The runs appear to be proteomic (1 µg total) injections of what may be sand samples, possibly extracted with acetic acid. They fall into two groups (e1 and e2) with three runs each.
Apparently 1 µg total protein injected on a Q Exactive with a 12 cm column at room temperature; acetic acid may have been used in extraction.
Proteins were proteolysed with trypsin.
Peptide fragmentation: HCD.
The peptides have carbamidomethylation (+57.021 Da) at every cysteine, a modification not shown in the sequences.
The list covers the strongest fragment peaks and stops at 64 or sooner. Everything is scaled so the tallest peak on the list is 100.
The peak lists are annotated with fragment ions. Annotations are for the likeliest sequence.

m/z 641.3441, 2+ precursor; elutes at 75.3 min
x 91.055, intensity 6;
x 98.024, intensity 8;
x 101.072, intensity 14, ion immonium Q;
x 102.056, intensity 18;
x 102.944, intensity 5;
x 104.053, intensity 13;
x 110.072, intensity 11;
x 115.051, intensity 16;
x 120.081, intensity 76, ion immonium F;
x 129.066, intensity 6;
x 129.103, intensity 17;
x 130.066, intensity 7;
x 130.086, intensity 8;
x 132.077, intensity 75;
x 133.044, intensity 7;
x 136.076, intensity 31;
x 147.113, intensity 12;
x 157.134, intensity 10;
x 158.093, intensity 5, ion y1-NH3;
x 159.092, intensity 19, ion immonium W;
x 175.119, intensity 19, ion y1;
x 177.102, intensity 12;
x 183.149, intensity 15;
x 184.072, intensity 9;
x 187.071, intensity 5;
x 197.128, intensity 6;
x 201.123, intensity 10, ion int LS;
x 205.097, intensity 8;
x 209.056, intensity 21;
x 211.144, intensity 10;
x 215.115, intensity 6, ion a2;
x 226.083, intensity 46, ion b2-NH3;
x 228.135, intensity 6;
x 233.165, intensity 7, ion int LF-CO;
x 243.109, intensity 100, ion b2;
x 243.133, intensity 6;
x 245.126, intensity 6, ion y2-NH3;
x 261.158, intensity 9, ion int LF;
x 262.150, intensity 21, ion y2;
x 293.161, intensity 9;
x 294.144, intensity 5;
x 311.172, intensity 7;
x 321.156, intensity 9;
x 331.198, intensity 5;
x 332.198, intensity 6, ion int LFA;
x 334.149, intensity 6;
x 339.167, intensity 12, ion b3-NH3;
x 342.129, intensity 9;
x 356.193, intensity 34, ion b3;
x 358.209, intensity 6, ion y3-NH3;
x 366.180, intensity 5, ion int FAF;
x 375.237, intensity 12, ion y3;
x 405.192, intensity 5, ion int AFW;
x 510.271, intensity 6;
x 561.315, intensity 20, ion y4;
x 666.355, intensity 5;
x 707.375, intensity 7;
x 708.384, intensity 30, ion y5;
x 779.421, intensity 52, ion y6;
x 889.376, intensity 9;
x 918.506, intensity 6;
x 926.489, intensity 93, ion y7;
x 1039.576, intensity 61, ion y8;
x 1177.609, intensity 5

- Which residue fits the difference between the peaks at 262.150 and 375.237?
  A gap of 113.087 fits leucine or isoleucine (L/I), residue mass 113.084.

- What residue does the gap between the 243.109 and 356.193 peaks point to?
  That is a gap of 113.084, so it matches leucine or isoleucine (L/I) (residue mass 113.084).

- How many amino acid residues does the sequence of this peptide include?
  Length: 10 residues.

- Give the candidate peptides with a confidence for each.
  * NQLFAFWLSR (confident)